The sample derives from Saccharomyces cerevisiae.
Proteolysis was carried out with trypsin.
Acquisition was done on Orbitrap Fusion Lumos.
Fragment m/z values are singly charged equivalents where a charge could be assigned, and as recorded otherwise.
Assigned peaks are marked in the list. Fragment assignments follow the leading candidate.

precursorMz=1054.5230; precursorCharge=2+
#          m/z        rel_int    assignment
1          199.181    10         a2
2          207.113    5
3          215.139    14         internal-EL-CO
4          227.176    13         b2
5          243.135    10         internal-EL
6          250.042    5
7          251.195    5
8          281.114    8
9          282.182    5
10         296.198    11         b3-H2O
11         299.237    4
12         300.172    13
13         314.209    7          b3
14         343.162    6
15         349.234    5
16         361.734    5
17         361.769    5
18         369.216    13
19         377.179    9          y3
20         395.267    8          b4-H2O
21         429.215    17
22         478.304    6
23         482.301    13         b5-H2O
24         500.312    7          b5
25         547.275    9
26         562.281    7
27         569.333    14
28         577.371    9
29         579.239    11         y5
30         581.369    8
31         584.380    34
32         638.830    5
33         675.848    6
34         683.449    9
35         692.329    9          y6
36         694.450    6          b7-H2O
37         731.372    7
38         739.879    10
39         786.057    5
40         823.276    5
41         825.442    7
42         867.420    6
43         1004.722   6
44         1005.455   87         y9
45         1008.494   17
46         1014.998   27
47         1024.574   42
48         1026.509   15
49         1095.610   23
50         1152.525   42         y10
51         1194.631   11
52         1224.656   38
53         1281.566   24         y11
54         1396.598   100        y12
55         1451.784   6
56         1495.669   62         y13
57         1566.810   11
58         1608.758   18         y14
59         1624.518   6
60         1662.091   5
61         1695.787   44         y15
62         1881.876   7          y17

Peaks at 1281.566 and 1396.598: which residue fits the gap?
That is a gap of 115.032, so it matches aspartate (D) (residue mass 115.027).

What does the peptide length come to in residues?
19 amino acid residues.

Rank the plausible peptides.
1) LISVSLVDEFPSELSDSDR (near certain, 99%)

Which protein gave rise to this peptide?
Regulatory protein SIR4 (SIR4, P11978), residues 984 to 1002.

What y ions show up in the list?
y3, y5, y6, y9, y10, y11, y12, y13, y14, y15 and y17.